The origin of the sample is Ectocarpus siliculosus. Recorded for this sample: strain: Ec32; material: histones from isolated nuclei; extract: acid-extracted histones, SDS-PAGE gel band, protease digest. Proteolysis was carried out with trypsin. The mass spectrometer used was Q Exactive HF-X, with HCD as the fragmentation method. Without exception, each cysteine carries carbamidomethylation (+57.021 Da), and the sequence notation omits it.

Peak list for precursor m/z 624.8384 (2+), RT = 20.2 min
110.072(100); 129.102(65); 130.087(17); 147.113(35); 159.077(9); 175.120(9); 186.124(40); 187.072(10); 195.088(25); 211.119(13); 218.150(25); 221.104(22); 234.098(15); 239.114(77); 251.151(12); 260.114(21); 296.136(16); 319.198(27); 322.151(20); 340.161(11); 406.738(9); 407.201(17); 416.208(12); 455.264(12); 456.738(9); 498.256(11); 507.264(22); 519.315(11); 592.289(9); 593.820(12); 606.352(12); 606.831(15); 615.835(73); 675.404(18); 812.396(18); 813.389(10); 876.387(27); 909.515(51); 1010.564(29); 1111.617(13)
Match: HTTPHGVTVTAK
Est. probability: 99%
Close rivals: none in contention
Modifications: none
Chemical formula: C54H89N17O17
Theoretical neutral mass: 1247.6622 Da
Explained intensity: 74%
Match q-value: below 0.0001
Taxon: Ectocarpus siliculosus
Observed mass: 1247.662 Da
Order taken from the database: G6-V7
What each peak is:
y1: 147.113
y2: 218.150
y3: 319.198
y5: 519.315
y7: 675.404
y8(2+): 406.738
y9: 909.515
y9(2+): 455.264
y10: 1010.564
y11: 1111.617
b2: 239.114
b3: 340.161
b8(2+): 416.208
y1-H2O: 129.102
y1-NH3: 130.087
b2-H2O: 221.104
b3-H2O: 322.151
b8-H2O(2+): 407.201
b9-H2O(2+): 456.738
b10-H2O(2+): 507.264
a2: 211.119
parent-H2O(2+): 615.835
int(HG): 195.088
immonium H: 110.072